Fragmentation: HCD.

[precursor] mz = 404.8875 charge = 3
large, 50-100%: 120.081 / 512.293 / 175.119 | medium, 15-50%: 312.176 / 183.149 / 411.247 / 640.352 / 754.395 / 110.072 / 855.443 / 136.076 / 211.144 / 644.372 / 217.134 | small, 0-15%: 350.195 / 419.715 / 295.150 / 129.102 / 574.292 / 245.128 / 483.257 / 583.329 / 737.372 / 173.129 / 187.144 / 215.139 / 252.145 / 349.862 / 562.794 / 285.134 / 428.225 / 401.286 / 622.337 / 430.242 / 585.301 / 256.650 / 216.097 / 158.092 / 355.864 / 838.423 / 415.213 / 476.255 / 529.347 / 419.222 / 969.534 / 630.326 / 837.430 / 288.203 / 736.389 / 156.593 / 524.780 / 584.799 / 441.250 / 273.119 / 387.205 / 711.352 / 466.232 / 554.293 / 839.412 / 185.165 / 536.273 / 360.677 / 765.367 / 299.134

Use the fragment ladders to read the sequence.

Precursor m/z = 404.8875, charge = 3+, neutral mass = 1211.641 Da.

The y-ion series, read from the C-terminus, with a start of 19.018 (water plus a proton):
y1 175.119: +156.101 = R
y2 312.176: +137.057 = H
y3 411.247: +99.071 = V
y4 512.293: +101.046 = T
y5 640.352: +128.059 = Q
y6 754.395: +114.043 = N
y7 855.443: +101.048 = T
Whole peptide (MH+) minus the last y ion: 357.20 = a gap, left open

Putting the steps together: [357.20]TNQTVHR. This is not a full sequence.

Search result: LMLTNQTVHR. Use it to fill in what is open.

- LML: calculated 357.209, observed 357.20
Total: 1211.644 Da calculated, 1211.641 Da from the precursor.

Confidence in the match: secure
Fragment annotation:
175.119: y1
312.176: y2
156.593: y2++
411.247: y3
512.293: y4
256.650: y4++
640.352: y5
754.395: y6
855.443: y7
428.225: y7++
158.092: y1-NH3
295.150: y2-NH3
622.337: y5-H2O
736.389: y6-H2O
737.372: y6-NH3
837.430: y7-H2O
838.423: y7-NH3
419.222: y7-H2O++
419.715: y7-NH3++
476.255: y8-NH3++
441.250: b4-H2O
217.134: a2
187.144: LT-CO internal
215.139: LT internal
216.097: TN internal
110.072: immonium H